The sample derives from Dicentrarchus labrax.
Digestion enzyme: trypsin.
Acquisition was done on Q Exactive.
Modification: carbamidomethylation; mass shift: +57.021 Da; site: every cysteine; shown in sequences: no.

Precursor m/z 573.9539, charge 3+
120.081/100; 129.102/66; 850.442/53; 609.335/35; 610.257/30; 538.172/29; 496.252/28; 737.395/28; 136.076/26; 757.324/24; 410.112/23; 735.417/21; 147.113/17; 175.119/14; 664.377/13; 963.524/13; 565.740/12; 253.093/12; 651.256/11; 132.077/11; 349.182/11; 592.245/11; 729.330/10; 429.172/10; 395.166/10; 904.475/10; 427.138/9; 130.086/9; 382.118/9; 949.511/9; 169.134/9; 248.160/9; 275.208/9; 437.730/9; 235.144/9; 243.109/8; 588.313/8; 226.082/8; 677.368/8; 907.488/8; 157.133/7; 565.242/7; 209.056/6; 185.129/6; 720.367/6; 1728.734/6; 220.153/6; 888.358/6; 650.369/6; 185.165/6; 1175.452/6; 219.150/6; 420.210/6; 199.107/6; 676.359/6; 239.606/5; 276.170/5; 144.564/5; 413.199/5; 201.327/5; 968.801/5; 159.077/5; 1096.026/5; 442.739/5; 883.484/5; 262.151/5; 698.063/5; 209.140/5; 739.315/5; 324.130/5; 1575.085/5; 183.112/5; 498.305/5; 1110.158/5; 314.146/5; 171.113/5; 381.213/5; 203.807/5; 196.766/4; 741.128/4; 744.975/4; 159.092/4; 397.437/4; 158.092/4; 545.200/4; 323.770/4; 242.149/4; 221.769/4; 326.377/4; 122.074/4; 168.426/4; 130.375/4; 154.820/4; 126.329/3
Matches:
1) HDAATNFIDAGNAFKK	firm, 99%
Formula: C76H114N22O24
Backbone bonds with an ion: 10 of 15
Ions assigned:
- 120.08: imm. F
- 129.10: y1-H2O
- 850.44: y8
- 610.26: b6
- 757.32: b7
- 735.42: y7
- 147.11: y1
- 664.38: y6
- 963.52: y9
- 253.09: b2
- 592.25: b6-H2O
- 729.33: a7
- 395.17: b4
- 130.09: y1-NH3
- 275.21: y2
- 243.11: internal-AGN
- 239.61: b5-H2O(2+)
- 739.32: b7-H2O
- 324.13: b3
- 314.15: internal-AGNA